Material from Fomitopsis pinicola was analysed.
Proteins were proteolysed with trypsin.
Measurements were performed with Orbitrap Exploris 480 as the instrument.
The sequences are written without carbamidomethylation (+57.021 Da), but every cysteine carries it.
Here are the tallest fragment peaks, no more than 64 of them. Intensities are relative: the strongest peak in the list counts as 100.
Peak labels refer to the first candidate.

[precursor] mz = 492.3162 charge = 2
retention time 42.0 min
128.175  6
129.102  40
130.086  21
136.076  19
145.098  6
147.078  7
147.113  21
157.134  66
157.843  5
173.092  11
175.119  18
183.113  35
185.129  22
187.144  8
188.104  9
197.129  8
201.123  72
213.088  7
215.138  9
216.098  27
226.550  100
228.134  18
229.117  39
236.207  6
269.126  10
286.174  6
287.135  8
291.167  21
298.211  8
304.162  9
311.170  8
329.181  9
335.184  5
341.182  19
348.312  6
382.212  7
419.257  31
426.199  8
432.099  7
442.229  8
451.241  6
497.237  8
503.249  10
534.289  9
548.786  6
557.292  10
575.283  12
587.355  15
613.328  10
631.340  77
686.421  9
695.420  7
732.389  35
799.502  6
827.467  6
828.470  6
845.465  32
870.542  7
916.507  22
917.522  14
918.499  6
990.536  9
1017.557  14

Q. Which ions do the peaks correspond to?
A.
ion	m/z
y1 +K	147.113
y5	587.355
y6 +V	686.421
y7 +L	799.502
y8 +A	870.542
b2 +IA	185.129
b3 +L	298.211
y1-H2O	129.102
y1-NH3	130.086
a2	157.134

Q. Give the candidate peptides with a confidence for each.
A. {"IALVVQNVK": 0.99}
Probable co-eluting peptide: LDLNTALTPDKGSK, charge 3, m/z 491.60; its peaks: b2 229.117, y3 291.167, y5 534.289, b5 557.292, y6 631.340, y7 732.389, y9 916.507, y10 1017.557